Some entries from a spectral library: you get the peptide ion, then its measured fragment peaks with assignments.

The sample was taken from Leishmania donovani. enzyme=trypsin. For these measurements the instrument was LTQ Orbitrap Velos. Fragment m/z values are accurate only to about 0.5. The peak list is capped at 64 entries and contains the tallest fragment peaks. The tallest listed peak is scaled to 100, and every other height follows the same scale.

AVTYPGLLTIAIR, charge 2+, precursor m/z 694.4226
237.1; 3 | 254.0; 12 b3-H2O | 272.1; 7 b3
301.1; 2 | 335.1; 3 | 341.2; 6 y3-H2O
359.2; 7 y3 | 372.1; 5 | 383.3; 2
389.2; 9 | 407.2; 4 a4 | 417.1; 22 b4-H2O
430.3; 4 | 434.3; 5 | 435.2; 7 b4
472.3; 6 y4 | 488.3; 4 | 514.3; 4 b5-H2O
532.3; 3 b5 | 549.3; 4 | 559.1; 3
567.4; 3 | 571.1; 5 | 573.4; 15 y5
580.2; 3 | 585.3; 8 | 607.2; 5
609.4; 4 | 614.9; 2 | 620.2; 3
628.1; 8 | 645.4; 4 | 658.4; 4
661.4; 4 | 663.5; 3 | 747.2; 3
763.4; 3 | 776.5; 4 | 797.4; 4 b8-H2O
799.5; 10 y7 | 802.5; 10 | 815.5; 4 b8
823.3; 4 | 848.5; 7 | 856.6; 5 y8
867.3; 3 | 898.5; 6 b9-H2O | 916.4; 5 b9
935.5; 3 | 939.5; 5 | 953.5; 100 y9
954.7; 14 y9 13C | 1011.6; 4 b10-H2O | 1018.5; 10
1028.7; 2 | 1030.3; 3 | 1069.7; 4
1085.6; 3 | 1086.6; 9 | 1116.7; 6 y10
1142.5; 4 | 1208.5; 4 | 1217.8; 6 y11
1249.8; 2
Assignment confidence: very high

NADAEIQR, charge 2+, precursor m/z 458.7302
141.0; 6 | 158.1; 32 a2 | 169.0; 12 b2-NH3
175.1; 15 y1 | 181.1; 5 | 186.0; 60 b2
225.1; 9 | 234.1; 13 | 242.0; 5
248.1; 6 | 253.2; 5 | 260.2; 6
276.0; 9 | 277.1; 5 | 278.1; 7
281.1; 6 | 283.1; 7 b3-H2O | 284.1; 7
301.1; 9 b3 | 303.2; 20 y2 | 312.1; 8
319.8; 6 | 329.1; 9 | 341.2; 6
345.2; 7 | 347.2; 6 | 372.2; 16 b4
399.3; 5 y3-NH3 | 407.1; 10 | 409.9; 5
416.2; 31 y3 | 423.0; 7 | 424.2; 7
430.1; 21 | 432.3; 8 | 484.2; 5 b5-NH3
489.3; 6 | 501.3; 10 b5 | 528.3; 6 y4-NH3
530.4; 5 | 545.3; 35 y4 | 553.4; 5
560.2; 8 | 570.4; 6 | 614.3; 8 b6
616.3; 42 y5 | 636.3; 11 | 638.4; 16
639.3; 39 | 657.4; 10 | 665.4; 10
672.4; 8 | 675.4; 36 | 684.5; 5
713.4; 9 y6-H2O | 731.4; 100 y6 | 742.4; 7 b7
751.4; 7 | 770.5; 9 | 779.4; 8
788.4; 38 | 812.4; 14 | 824.3; 8
842.5; 12
Assignment confidence: very high

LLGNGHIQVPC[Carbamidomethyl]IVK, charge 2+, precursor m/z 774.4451
300.1; 8 | 389.1; 14 | 441.1; 12
452.2; 8 | 466.2; 8 | 470.2; 9
471.3; 9 | 478.1; 10 | 484.1; 8
489.3; 34 | 490.1; 9 | 516.2; 8
520.3; 11 | 555.4; 8 | 574.2; 12
576.1; 8 y10²⁺ | 587.2; 14 | 589.3; 14
592.4; 8 b6 | 601.6; 8 | 602.3; 8
605.4; 10 | 616.4; 53 y5 | 617.3; 100
627.6; 9 | 632.3; 15 | 642.3; 13
653.1; 9 | 659.5; 10 | 661.5; 13 y12²⁺
705.5; 41 b7 | 711.5; 10 | 715.4; 21 y6
730.3; 30 | 739.5; 22 | 747.6; 11
792.4; 8 | 802.5; 13 | 815.5; 9 b8-H2O
826.5; 23 y7-NH3 | 833.5; 27 b8 | 835.4; 15
843.5; 33 y7 | 858.5; 9 | 886.4; 10
888.5; 15 | 904.7; 11 | 914.4; 8 b9-H2O
915.6; 27 | 932.5; 73 b9 | 956.6; 15 y8
958.7; 8 | 980.5; 9 | 1003.4; 20
1053.5; 18 | 1062.0; 8 | 1093.6; 14 y9
1094.8; 13 | 1107.5; 13 | 1121.6; 8
1177.7; 8 | 1288.8; 12 | 1321.8; 14 y12
1372.6; 8
Assignment confidence: very high

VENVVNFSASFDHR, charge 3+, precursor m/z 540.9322
175.0; 11 y1 | 183.1; 10 | 185.1; 6
201.0; 36 a2 | 211.1; 6 b2-H2O | 214.0; 5
229.0; 100 b2 | 242.1; 12 | 246.1; 15
312.2; 10 y2 | 313.1; 7 | 315.2; 6 a3
319.2; 6 | 343.2; 23 b3 | 373.2; 5
387.3; 7 | 402.0; 7 | 406.2; 15
414.0; 25 | 427.2; 8 y3 | 442.2; 19 b4
445.1; 8 b8²⁺ | 452.2; 7 | 462.3; 7
477.2; 18 | 502.4; 8 | 506.0; 7
508.3; 9 | 512.0; 22 | 554.2; 9
561.3; 6 | 574.3; 16 y4 | 576.3; 12
585.3; 6 | 590.4; 9 y10²⁺ | 599.3; 5
636.4; 7 | 639.9; 11 y11²⁺ | 646.4; 7 b12-H2O²⁺
661.3; 7 y5 | 677.4; 11 | 679.6; 6
688.1; 7 | 688.9; 9 | 697.0; 98 y12²⁺
705.8; 8 | 707.4; 14 | 724.4; 7
727.4; 6 | 732.3; 9 y6 | 752.6; 12
769.3; 6 | 794.4; 38 | 819.4; 15 y7
821.5; 7 | 824.5; 10 | 836.7; 9
837.5; 7 | 839.3; 22 | 853.5; 9
882.5; 11 | 923.4; 9 | 950.6; 6
1000.2; 5
Assignment confidence: very high

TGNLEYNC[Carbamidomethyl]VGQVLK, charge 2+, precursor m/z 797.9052
260.2; 10 y2 | 273.1; 10 b3 | 274.2; 8
277.1; 5 | 326.2; 5 | 344.4; 4
359.3; 21 y3 | 368.3; 10 b4-H2O | 452.3; 7
470.3; 4 y4-NH3 | 480.4; 8 | 481.3; 11
487.4; 9 y4 | 494.2; 4 | 498.2; 11 b5-NH3
514.2; 5 | 515.2; 7 b5 | 544.4; 44 y5
550.3; 6 | 564.3; 5 | 588.3; 7
591.1; 4 | 625.4; 7 y6-H2O | 643.5; 12 y6
652.6; 6 | 660.5; 5 b6-H2O | 661.4; 22 b6-NH3
671.5; 7 | 675.5; 7 | 676.5; 13
678.4; 7 b6 | 682.5; 5 | 700.2; 5
709.4; 5 | 733.4; 9 | 757.5; 10
770.6; 9 | 772.4; 4 | 867.5; 7
885.5; 8 | 900.5; 6 y8-NH3 | 902.8; 8
917.6; 49 y8 | 1000.6; 4 | 1033.4; 12 b9-H2O
1051.5; 8 b9 | 1053.4; 6 | 1061.6; 7
1080.5; 100 y9 | 1085.6; 9 | 1101.8; 6
1152.7; 8 | 1161.4; 5 | 1190.7; 6
1209.7; 52 y10 | 1214.7; 6 | 1227.7; 5
1237.0; 4 | 1237.7; 6 | 1262.5; 5
1322.8; 9 y11 | 1336.8; 18 | 1353.6; 6
1450.8; 7
Assignment confidence: very high